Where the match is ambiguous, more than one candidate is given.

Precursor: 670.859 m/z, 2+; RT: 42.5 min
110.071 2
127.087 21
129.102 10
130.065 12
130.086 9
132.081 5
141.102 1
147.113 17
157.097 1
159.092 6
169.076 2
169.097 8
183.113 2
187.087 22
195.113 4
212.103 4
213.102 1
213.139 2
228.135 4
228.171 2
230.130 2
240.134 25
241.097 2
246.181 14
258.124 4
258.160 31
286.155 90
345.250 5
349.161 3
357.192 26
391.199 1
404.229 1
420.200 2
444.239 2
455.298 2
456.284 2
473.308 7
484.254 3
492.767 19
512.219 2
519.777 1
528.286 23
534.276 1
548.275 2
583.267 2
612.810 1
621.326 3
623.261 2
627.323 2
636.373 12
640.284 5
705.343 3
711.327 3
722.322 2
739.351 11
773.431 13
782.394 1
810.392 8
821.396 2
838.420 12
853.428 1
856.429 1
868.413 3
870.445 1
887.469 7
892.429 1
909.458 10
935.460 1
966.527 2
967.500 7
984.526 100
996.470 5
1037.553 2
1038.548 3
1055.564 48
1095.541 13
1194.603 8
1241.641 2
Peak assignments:
y1+ +K	147.11
y2+ +V	246.18
y3+ +V	345.25
y4+ +Q	473.31
y5+ +Y	636.37
y6+ +H	773.43
y7+ +N	887.47
y7++	444.24
y8+ +P	984.53
y8++	492.77
y9+ +A	1055.56
y9++	528.29
y10+ +W	1241.64
y10++	621.33
b2+ +VW	286.16
b3+ +A	357.19
b6+ +PNH	705.34
b7+ +Y	868.41
b8+ +Q	996.47
b9+ +V	1095.54
b9++	548.28
b10+ +V	1194.60
y1-H2O+	129.10
y1-NH3+	130.09
y2-H2O+	228.17
y4-H2O+	455.30
y4-NH3+	456.28
y7-NH3+	870.45
y8-NH3+	967.50
y8-NH3++	484.25
y9-NH3++	519.78
y10-NH3++	612.81
a2+	258.16
int AP-CO	141.10
int AP	169.10
int PN	212.10
int QV	228.14
int WA-CO	230.13
int WA	258.12
int PNH	349.16
int YQV	391.20
int APNH	420.20
int PNHYQ	640.28
int PNHYQV	739.35
immonium H	110.07
immonium W	159.09
What it could be: {"VWAPNHYQVVK": "99%"}
Modifications: none
Molecular formula: C64H93N17O15
Calculated monoisotopic mass: 1339.7037 Da
Backbone bonds with an ion: 10 of 10
Protein match: Solute carrier family 15 member 1 (SLC15A1, P46059)
Position in protein: 464-474
Observed mass: 1339.703 Da
Stretches of unproven order: none

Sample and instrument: The sample was prepared from Homo sapiens. Precursor fragmentation: HCD.